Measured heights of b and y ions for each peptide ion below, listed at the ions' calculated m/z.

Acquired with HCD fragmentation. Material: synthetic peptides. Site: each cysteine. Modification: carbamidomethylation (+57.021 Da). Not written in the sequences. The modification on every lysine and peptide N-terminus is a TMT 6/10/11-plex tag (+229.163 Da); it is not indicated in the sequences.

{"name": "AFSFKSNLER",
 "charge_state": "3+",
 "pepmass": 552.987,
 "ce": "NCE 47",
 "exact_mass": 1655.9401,
 "ions": [[175.119,100.0,"y(1)"],[301.207,43.0,"b(1)"],[304.162,9.0,"y(2)"],[417.246,10.0,"y(3)"],[448.276,25.0,"b(2)"],[488.293,2.0,"y(6)^2+"],[520.321,28.0,"b(5)^2+"],[531.289,6.0,"y(4)"],[535.308,34.0,"b(3)"],[561.827,2.0,"y(7)^2+"],[563.837,13.0,"b(6)^2+"],[605.343,6.0,"y(8)^2+"],[618.321,16.0,"y(5)"],[620.858,28.0,"b(7)^2+"],[678.877,5.0,"y(9)^2+"],[682.376,12.0,"b(4)"],[741.922,4.0,"b(9)^2+"],[975.578,2.0,"y(6)"],[1122.647,1.0,"y(7)"]]}

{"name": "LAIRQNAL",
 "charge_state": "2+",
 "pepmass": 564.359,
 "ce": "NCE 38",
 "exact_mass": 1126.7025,
 "ions": [[132.102,15.0,"y(1)"],[203.139,19.0,"y(2)"],[317.182,3.0,"y(3)"],[342.242,50.0,"b(4)^2+"],[343.254,56.0,"b(1)"],[406.271,13.0,"b(5)^2+"],[414.291,89.0,"b(2)"],[445.241,4.0,"y(4)"],[463.293,46.0,"b(6)^2+"],[498.811,40.0,"b(7)^2+"],[527.375,100.0,"b(3)"],[601.342,13.0,"y(5)"],[683.477,12.0,"b(4)"],[714.426,17.0,"y(6)"],[785.463,65.0,"y(7)"],[811.535,5.0,"b(5)"],[925.578,4.0,"b(6)"]]}

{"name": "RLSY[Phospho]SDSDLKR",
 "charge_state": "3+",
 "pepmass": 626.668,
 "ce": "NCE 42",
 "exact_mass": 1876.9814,
 "ions": [[175.119,78.0,"y(1)"],[193.639,5.0,"b(1)^2+"],[266.692,4.0,"y(2)^2+"],[293.697,6.0,"b(3)^2+"],[323.234,100.0,"y(3)^2+"],[380.748,7.0,"y(4)^2+"],[386.271,30.0,"b(1)"],[424.264,89.0,"y(5)^2+"],[499.355,7.0,"b(2)"],[516.242,9.0,"b(6)^2+"],[559.758,3.0,"b(7)^2+"],[617.271,8.0,"b(8)^2+"],[645.461,7.0,"y(3)"],[746.866,5.0,"y(10)^2+"],[852.442,10.0,"b(10)^2+"],[1031.476,14.0,"b(6)"],[1233.535,8.0,"b(8)"]]}

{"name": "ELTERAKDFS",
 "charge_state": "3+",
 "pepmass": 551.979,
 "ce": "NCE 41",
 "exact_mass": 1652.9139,
 "ions": [[106.050,3.7,"y(1)"],[253.118,5.6,"y(2)"],[359.213,100.0,"b(1)"],[429.748,24.1,"b(5)^2+"],[472.297,88.9,"b(2)"],[476.774,27.8,"y(6)^2+"],[573.345,74.1,"b(3)"],[591.819,7.4,"y(8)^2+"],[648.361,29.6,"y(9)^2+"],[701.409,14.8,"b(8)^2+"],[702.387,57.4,"b(4)"],[725.403,27.8,"y(4)"],[796.440,53.7,"y(5)"],[929.525,25.9,"b(6)"]]}

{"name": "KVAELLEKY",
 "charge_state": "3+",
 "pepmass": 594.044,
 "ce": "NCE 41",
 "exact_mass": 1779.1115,
 "ions": [[182.081,2.0,"y(1)"],[294.218,21.0,"b(1)^2+"],[343.752,20.0,"b(2)^2+"],[379.270,22.0,"b(3)^2+"],[443.792,100.0,"b(4)^2+"],[500.334,50.0,"b(5)^2+"],[539.339,35.0,"y(2)"],[556.876,25.0,"b(6)^2+"],[587.428,20.0,"b(1)"],[621.397,20.0,"b(7)^2+"],[668.382,37.0,"y(3)"],[686.497,9.0,"b(2)"],[757.534,10.0,"b(3)"],[781.466,32.0,"y(4)"],[886.576,38.0,"b(4)"],[894.550,21.0,"y(5)"],[999.660,24.0,"b(5)"],[1023.592,13.0,"y(6)"],[1094.630,15.0,"y(7)"],[1112.744,12.0,"b(6)"],[1193.698,10.0,"y(8)"],[1241.787,12.0,"b(7)"]]}

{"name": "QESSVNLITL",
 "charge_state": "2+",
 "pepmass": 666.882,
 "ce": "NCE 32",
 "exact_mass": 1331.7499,
 "ions": [[132.102,4.0,"y(1)"],[233.150,44.0,"y(2)"],[346.234,2.0,"y(3)"],[358.229,2.0,"b(1)"],[487.271,5.0,"b(2)"],[574.303,7.0,"b(3)"],[661.335,27.0,"b(4)"],[760.404,30.0,"b(5)"],[874.447,100.0,"b(6)"],[987.531,70.0,"b(7)"],[1100.615,17.0,"b(8)"]]}

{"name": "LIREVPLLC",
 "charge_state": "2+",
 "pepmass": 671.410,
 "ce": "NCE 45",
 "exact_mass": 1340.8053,
 "ions": [[179.048,100.0,"y(1)"],[292.133,44.0,"y(2)"],[343.254,35.0,"b(1)"],[371.245,31.0,"b(4)^2+"],[420.779,26.0,"b(5)^2+"],[456.338,25.0,"b(2)"],[469.305,85.0,"b(6)^2+"],[502.269,19.0,"y(4)"],[525.847,78.0,"b(7)^2+"],[582.389,20.0,"b(8)^2+"],[612.439,6.0,"b(3)"],[741.482,23.0,"b(4)"],[840.550,17.0,"b(5)"],[937.603,6.0,"b(6)"],[999.566,7.0,"y(8)"],[1050.687,29.0,"b(7)"]]}

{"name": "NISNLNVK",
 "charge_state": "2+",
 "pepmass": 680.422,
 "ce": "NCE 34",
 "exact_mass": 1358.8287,
 "ions": [[344.213,98.0,"b(1)"],[376.276,100.0,"y(1)"],[457.297,54.0,"b(2)"],[475.344,26.0,"y(2)"],[544.329,25.0,"b(3)"],[589.387,46.0,"y(3)"],[658.372,44.0,"b(4)"],[702.471,20.0,"y(4)"],[771.456,37.0,"b(5)"],[816.514,16.0,"y(5)"],[885.499,38.0,"b(6)"],[903.546,53.0,"y(6)"],[984.568,21.0,"b(7)"],[1016.630,18.0,"y(7)"]]}

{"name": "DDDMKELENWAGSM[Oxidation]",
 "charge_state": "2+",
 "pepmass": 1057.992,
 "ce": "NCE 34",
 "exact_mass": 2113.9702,
 "ions": [[166.053,20.0,"y(1)"],[253.085,13.0,"y(2)"],[310.107,7.0,"y(3)"],[345.197,22.0,"b(1)"],[381.144,6.0,"y(4)"],[460.224,30.0,"b(2)"],[567.223,3.0,"y(5)"],[575.251,53.0,"b(3)"],[653.342,20.0,"b(7)^2+"],[706.292,5.0,"b(4)"],[717.863,44.0,"b(8)^2+"],[774.884,100.0,"b(9)^2+"],[867.924,34.0,"b(10)^2+"],[903.443,28.0,"b(11)^2+"],[931.953,16.0,"b(12)^2+"],[975.469,8.0,"b(13)^2+"],[1063.549,5.0,"b(5)"],[1192.592,8.0,"b(6)"],[1305.676,4.0,"b(7)"],[1434.719,5.0,"b(8)"],[1548.762,7.0,"b(9)"],[1734.841,1.0,"b(10)"]]}